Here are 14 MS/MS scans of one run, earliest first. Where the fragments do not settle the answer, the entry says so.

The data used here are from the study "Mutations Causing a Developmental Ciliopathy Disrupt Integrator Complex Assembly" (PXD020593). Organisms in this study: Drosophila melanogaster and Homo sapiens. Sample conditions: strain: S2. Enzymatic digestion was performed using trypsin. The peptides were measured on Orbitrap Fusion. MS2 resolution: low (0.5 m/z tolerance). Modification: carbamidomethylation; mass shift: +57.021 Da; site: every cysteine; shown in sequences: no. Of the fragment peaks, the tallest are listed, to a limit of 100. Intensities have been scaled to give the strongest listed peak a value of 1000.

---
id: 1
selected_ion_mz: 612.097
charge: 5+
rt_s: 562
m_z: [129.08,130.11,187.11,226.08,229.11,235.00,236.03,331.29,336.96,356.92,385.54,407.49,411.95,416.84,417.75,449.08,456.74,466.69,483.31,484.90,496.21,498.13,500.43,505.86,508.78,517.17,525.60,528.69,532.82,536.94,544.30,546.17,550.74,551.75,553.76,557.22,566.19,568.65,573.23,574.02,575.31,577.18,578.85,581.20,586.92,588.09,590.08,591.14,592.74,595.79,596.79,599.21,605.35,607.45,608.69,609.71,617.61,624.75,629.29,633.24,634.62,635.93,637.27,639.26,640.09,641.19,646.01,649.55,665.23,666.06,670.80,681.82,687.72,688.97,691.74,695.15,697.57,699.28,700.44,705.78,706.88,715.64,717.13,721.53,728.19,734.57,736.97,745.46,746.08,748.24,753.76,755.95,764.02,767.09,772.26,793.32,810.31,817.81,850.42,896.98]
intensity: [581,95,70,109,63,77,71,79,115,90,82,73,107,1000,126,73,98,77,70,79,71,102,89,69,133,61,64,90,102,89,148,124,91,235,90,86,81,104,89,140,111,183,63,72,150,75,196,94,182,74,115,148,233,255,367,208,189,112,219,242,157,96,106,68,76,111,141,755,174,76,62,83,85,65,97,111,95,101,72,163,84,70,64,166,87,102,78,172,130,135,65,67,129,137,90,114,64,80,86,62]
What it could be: none found

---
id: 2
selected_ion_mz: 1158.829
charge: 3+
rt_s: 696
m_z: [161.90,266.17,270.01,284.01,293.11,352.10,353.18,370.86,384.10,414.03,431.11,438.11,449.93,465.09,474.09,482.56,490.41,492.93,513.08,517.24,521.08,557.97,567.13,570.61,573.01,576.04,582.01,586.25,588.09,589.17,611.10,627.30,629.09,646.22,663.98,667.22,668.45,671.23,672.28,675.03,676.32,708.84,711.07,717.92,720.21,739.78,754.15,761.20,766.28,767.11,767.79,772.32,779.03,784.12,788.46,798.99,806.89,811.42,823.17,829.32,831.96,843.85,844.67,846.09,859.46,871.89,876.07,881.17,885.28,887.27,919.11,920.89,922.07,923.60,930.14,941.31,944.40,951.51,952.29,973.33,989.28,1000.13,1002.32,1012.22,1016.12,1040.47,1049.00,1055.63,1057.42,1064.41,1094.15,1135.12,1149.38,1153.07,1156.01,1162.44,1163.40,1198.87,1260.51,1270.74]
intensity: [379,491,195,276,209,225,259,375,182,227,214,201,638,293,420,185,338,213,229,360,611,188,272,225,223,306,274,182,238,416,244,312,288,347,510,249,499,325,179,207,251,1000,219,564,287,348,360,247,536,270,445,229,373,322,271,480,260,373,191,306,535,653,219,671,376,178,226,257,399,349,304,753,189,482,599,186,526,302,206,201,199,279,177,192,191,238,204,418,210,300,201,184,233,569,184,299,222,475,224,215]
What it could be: not identified

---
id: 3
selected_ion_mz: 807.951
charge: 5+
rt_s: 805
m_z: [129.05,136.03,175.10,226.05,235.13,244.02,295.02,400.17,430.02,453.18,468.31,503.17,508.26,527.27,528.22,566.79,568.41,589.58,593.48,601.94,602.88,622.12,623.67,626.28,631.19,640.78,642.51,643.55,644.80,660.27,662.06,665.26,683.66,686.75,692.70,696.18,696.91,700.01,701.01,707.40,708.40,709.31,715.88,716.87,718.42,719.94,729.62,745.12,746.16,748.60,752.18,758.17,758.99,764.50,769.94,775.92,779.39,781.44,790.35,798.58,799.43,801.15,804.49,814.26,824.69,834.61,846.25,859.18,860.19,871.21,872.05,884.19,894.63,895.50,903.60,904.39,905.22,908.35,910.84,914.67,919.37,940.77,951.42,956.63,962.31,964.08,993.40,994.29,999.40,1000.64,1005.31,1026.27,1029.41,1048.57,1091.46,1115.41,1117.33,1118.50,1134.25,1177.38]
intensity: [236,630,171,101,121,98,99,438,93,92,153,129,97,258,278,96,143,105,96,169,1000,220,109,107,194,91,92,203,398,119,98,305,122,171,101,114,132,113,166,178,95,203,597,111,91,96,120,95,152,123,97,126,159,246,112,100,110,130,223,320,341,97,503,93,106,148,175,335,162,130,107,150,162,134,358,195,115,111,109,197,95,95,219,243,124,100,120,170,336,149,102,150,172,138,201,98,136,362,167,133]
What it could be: not identified

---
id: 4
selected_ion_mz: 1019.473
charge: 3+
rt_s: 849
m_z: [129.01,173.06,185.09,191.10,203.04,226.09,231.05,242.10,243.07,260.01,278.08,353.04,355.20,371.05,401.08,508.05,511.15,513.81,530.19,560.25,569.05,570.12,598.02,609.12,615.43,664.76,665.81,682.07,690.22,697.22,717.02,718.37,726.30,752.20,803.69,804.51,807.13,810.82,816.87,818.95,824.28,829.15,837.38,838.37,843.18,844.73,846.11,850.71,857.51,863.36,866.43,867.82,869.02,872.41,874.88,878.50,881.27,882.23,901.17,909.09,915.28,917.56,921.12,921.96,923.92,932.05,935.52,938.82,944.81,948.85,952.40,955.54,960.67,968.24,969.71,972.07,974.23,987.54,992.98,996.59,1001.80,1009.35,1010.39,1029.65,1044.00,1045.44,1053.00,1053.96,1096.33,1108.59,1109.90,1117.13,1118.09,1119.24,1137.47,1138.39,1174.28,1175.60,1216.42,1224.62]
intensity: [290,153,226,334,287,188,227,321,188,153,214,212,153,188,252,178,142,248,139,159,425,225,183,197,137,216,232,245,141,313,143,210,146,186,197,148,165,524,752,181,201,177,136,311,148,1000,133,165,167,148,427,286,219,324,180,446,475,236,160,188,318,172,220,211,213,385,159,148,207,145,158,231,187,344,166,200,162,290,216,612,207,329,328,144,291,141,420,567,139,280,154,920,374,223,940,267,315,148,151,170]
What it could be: unknown

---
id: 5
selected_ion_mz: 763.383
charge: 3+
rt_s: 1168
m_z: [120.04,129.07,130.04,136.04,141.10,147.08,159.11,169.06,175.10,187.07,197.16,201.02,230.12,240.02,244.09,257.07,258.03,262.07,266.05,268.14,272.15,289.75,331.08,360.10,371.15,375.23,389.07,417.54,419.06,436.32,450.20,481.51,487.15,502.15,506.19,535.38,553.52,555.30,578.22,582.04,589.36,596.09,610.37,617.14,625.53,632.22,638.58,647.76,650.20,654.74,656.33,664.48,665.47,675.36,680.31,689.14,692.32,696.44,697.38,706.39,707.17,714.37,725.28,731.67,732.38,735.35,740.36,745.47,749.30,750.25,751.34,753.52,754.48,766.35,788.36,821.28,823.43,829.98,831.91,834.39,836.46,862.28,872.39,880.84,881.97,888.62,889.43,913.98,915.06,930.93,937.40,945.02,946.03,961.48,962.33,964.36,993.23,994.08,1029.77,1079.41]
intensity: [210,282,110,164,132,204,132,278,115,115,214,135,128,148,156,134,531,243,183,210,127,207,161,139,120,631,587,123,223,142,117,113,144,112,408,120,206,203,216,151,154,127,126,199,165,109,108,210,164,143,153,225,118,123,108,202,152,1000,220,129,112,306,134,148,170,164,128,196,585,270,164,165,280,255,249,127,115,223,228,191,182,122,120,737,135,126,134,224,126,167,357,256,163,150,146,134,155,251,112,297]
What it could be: no peptide assigned

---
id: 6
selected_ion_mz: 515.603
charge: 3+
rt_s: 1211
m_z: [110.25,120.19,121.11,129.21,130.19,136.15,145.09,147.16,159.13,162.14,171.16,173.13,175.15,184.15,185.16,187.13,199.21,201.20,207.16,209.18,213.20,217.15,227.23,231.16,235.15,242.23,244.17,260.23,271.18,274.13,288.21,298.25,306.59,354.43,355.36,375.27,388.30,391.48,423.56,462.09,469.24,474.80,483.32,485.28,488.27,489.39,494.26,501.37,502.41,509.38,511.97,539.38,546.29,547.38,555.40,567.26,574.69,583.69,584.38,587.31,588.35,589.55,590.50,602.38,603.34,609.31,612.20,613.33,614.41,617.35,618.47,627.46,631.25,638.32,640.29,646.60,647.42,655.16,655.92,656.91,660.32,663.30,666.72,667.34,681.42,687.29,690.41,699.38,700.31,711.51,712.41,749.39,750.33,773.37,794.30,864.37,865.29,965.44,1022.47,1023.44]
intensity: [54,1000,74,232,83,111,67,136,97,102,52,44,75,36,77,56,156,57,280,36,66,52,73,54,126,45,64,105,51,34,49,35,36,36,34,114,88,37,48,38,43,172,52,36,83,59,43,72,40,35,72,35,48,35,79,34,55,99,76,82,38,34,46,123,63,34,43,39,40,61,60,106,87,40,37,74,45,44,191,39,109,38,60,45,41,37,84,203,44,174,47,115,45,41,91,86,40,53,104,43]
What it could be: no peptide assigned

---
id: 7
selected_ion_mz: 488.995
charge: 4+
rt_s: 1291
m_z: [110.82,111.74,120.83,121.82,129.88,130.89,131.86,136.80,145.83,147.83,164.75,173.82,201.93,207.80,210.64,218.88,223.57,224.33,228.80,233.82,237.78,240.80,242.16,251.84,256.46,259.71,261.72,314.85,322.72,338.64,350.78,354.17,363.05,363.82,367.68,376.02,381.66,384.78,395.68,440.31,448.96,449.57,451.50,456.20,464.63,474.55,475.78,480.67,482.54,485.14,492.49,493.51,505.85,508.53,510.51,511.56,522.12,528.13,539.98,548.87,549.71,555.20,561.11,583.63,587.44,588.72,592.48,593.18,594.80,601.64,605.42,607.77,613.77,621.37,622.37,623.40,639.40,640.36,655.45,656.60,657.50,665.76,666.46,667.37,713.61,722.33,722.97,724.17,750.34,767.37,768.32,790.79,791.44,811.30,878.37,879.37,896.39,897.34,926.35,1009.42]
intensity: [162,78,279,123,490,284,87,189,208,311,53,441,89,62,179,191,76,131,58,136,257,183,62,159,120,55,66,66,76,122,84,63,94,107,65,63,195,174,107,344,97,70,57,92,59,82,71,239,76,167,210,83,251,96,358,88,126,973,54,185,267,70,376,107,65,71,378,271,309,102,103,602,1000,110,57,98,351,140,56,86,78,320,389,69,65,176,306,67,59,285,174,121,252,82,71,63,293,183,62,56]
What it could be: no confident match

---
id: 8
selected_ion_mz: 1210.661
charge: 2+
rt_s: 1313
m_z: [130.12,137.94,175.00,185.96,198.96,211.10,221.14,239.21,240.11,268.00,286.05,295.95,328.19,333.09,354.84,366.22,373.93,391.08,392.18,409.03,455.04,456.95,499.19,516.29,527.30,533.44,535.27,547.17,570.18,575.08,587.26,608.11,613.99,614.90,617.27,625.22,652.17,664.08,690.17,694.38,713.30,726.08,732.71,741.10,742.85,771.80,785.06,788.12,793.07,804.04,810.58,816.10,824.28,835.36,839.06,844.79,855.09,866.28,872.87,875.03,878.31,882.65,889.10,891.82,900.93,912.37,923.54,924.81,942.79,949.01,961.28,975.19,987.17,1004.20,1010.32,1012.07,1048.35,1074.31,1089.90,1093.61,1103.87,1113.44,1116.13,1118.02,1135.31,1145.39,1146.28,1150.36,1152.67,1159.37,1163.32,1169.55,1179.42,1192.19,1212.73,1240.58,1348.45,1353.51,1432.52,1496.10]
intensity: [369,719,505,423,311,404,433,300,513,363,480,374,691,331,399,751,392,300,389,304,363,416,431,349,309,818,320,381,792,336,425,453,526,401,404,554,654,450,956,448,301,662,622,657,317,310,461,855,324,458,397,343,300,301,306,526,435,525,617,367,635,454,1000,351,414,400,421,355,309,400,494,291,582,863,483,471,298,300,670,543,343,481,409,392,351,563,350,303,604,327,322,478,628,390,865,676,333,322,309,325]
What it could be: unassigned

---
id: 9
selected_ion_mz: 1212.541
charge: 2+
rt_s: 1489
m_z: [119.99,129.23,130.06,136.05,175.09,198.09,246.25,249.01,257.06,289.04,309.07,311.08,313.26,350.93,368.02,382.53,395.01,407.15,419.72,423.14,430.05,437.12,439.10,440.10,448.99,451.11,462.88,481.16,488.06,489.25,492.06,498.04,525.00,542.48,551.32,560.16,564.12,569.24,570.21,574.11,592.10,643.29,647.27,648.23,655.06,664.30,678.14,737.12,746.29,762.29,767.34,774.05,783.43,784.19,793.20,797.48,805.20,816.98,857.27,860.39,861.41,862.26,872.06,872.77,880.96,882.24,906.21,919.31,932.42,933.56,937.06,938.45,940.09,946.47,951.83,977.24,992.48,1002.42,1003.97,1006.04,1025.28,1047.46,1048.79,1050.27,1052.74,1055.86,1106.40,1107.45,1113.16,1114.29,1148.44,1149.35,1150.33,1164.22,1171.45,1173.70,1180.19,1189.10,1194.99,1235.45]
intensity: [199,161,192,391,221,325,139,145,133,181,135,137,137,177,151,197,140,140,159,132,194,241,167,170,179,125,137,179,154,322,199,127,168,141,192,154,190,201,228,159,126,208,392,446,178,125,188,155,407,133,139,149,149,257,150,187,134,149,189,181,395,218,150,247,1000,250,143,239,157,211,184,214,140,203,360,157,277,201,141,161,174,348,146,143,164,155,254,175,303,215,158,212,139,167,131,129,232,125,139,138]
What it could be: no confident match

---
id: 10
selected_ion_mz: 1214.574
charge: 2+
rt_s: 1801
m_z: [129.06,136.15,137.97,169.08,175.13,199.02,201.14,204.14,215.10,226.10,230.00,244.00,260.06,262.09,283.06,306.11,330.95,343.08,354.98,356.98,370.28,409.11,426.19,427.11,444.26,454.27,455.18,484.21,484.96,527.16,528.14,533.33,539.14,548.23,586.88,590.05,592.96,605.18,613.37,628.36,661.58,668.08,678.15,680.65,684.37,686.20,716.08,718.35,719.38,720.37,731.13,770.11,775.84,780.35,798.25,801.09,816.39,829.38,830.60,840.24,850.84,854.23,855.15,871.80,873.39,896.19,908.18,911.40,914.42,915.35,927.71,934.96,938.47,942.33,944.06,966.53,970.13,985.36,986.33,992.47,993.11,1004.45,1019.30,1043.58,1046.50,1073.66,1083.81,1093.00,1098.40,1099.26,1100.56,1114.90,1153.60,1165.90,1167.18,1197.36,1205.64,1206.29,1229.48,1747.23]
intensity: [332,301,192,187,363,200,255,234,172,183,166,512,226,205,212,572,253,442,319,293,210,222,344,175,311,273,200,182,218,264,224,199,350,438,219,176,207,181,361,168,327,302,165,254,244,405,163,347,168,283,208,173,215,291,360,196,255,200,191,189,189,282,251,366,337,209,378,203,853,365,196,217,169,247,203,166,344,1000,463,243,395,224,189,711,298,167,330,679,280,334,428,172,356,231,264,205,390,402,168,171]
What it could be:
1. NEVTLEFHQNDDAPVGLLEMR picked at isotope +1: fairly high, 90%
Molecular formula: C104H163N29O36S
Ions assigned: 175.13 [y1], 306.11 [y2], 548.23 [y4], 718.35 [y6], 914.42 [y8], 985.36 [y9], 1100.56 [y10], 871.80 [y15++], 992.47 [y17++], 1093.00 [y19++], 244.00 [b2], 343.08 [b3], 444.26 [b4], 686.20 [b6], 1098.40 [b9], 226.10 [b2-H2O], 426.19 [b4-H2O], 539.14 [b5-H2O], 816.39 [b7-NH3], 942.33 [a8], 719.38 [y6 M+1], 915.35 [y8 M+1], 986.33 [y9 M+1]

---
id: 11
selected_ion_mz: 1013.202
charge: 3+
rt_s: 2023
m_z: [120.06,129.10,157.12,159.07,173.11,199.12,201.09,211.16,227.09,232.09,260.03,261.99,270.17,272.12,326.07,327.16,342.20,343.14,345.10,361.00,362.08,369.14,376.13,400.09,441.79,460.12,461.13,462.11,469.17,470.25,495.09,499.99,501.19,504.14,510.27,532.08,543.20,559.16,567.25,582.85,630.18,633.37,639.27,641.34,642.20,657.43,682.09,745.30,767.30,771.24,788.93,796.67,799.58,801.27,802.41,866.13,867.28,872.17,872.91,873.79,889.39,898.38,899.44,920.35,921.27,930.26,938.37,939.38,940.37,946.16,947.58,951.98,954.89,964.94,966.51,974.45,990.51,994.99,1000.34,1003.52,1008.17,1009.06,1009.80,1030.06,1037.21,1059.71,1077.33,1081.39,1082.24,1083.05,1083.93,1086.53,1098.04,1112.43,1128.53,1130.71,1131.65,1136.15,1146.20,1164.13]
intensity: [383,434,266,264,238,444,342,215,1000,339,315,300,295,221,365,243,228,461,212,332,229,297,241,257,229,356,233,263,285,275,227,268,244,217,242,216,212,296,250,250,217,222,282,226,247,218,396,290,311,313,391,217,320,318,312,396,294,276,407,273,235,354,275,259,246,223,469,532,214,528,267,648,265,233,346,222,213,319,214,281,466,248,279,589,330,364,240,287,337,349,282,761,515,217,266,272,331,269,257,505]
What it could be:
1. ALPEVQEVLAEQPLKDLSFNALQQSNR: fairly high, 90%
Molecular formula: C133H217N37O44
Ions assigned: 376.13 [y3], 504.14 [y4], 745.30 [y6], 582.85 [y10++], 866.13 [y15++], 994.99 [y17++], 1030.06 [y18++], 1086.53 [y19++], 1136.15 [y20++], 951.98 [y25+++], 510.27 [b5], 767.30 [b7], 272.12 [y2-NH3], 872.17 [b16-H2O++], 157.12 [a2 or y1-H2O], 930.26 [y16++ or y8], 120.06 [imm. F]

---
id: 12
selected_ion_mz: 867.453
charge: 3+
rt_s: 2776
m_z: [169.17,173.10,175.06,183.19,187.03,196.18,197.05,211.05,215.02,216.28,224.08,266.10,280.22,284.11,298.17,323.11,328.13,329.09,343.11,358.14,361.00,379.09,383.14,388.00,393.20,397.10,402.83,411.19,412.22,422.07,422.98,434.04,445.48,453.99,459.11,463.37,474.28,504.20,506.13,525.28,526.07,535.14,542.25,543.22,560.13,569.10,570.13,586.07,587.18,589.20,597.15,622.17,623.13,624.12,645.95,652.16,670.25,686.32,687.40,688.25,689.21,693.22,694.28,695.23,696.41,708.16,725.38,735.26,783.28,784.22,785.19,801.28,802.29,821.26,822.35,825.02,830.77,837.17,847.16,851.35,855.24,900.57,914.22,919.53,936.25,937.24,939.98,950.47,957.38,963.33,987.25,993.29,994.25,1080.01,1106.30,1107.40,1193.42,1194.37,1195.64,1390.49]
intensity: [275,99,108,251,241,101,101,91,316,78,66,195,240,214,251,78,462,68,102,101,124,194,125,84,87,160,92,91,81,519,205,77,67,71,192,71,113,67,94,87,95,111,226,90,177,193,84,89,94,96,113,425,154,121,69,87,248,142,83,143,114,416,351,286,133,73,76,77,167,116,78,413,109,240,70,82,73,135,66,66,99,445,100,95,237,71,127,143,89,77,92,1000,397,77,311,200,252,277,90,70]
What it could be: no confident match

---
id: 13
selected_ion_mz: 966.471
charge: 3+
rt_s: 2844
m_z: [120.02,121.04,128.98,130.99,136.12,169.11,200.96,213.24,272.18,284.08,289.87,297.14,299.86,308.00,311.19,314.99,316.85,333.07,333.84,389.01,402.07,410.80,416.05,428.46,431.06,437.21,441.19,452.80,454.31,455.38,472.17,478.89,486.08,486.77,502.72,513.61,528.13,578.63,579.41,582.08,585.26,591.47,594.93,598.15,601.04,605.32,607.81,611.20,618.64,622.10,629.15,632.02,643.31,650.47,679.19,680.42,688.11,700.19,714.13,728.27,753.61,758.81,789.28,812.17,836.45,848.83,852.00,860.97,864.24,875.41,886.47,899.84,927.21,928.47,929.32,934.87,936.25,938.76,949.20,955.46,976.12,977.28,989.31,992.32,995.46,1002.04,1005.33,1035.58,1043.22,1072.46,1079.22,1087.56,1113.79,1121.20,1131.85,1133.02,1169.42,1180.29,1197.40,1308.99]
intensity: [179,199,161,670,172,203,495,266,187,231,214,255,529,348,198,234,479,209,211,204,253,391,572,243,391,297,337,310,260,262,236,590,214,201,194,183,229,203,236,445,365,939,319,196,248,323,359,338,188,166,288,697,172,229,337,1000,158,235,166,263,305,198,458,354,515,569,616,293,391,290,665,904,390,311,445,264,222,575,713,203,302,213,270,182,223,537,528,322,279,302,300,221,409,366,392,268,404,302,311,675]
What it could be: no confident match

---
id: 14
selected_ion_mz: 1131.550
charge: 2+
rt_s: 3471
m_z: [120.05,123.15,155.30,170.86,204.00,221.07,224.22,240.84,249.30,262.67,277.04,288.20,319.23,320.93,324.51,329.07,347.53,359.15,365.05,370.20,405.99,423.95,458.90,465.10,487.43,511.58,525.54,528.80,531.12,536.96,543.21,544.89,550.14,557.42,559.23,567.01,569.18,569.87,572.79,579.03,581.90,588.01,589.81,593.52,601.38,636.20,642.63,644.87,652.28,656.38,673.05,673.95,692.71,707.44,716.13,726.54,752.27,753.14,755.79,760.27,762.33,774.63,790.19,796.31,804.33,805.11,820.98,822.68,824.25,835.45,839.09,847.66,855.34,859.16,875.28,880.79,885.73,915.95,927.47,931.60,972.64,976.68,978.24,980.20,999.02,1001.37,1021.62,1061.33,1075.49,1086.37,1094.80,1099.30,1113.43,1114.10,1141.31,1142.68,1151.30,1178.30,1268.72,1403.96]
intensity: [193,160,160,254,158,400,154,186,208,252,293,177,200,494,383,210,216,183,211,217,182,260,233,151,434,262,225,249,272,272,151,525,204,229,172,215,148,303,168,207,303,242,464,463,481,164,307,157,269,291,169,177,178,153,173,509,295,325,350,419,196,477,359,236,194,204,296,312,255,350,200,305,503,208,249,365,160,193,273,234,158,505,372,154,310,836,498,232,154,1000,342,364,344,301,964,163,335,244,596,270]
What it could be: unidentified